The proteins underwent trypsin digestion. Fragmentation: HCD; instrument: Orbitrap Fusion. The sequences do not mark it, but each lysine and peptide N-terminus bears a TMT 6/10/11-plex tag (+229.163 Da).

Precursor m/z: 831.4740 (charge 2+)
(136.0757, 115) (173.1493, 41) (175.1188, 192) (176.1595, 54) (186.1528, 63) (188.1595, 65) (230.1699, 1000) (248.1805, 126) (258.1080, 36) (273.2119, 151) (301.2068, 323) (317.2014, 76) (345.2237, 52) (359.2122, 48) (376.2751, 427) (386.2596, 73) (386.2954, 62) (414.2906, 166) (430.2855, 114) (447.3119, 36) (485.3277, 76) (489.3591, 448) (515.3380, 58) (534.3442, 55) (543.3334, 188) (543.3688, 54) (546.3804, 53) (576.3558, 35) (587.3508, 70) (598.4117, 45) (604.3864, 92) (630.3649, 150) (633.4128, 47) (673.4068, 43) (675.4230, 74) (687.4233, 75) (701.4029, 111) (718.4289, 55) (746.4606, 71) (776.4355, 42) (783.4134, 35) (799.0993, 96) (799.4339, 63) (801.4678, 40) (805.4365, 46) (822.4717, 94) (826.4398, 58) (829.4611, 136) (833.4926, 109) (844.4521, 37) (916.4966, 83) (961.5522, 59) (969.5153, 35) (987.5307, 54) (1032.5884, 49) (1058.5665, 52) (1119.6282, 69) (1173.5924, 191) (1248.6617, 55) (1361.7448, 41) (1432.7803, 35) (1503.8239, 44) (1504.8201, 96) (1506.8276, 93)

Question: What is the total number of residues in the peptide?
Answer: Number of residues: 12.

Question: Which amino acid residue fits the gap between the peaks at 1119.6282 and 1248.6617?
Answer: The spacing comes out at 129.0335. That corresponds to glutamate (E), residue mass 129.0426.

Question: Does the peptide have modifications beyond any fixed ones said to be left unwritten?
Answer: The answer is no.

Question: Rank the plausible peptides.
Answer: AIESAQSAADLK 0.99

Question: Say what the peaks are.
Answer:
376.2751	y1
489.3591	y2
604.3864	y3
675.4230	y4
746.4606	y5
833.4926	y6
961.5522	y7
1032.5884	y8
1119.6282	y9
1248.6617	y10
1361.7448	y11
301.2068	b1
414.2906	b2
543.3334	b3
630.3649	b4
701.4029	b5
829.4611	b6
916.4966	b7
987.5307	b8
1058.5665	b9
1173.5924	b10
969.5153	b8-H2O
273.2119	a1
386.2954	a2
515.3380	a3
673.4068	a5
801.4678	a6
822.4717	prec-H2O++
258.1080	AAD internal
230.1699	whole tag